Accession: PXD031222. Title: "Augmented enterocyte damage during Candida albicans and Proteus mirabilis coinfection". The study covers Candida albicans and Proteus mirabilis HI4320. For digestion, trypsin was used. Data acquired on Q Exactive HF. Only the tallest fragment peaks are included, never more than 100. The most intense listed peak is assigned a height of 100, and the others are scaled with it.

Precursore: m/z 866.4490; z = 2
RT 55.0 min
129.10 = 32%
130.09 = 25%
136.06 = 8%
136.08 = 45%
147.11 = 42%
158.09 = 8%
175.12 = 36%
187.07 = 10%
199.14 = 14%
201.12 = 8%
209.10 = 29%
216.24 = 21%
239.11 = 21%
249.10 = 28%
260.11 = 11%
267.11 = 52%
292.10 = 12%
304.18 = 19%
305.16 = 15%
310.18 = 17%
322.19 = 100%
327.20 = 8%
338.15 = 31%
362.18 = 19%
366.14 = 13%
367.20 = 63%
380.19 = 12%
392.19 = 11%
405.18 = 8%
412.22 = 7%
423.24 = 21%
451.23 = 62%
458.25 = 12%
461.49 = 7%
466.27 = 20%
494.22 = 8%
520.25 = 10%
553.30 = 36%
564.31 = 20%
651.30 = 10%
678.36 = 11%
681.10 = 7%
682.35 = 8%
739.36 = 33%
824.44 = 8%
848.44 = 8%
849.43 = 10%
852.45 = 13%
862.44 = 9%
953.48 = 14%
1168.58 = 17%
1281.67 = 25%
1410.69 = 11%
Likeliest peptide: IAHELNTTLGESVGYK - 0.99
Molecular formula: C76H122N20O26
Mass error: -0.3 ppm
Explained intensity: 77%
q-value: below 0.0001
Species: Proteus mirabilis
Order not fixed by the main ion series: I1-H3
Identified fragments:
- y1, 147.11
- y2, 310.18
- y3, 367.20
- y4, 466.27
- y5, 553.30
- y6, 682.35
- y7, 739.36
- y8, 852.45
- y9, 953.48
- y11, 1168.58
- y12, 1281.67
- y13, 1410.69
- b3, 322.19
- b4, 451.23
- b5, 564.31
- b6, 678.36
- y1-18, 129.10
- y1-17, 130.09
- b3-18, 304.18
- b8-18, 862.44
- a4, 423.24
- internal-GE, 187.07
- internal-AH, 209.10
- internal-HE-28, 239.11
- internal-HE-18, 249.10
- internal-HE, 267.11
- internal-AHE, 338.15
- internal-HEL-18, 362.18
- internal-HEL, 380.19
- imm. Y, 136.08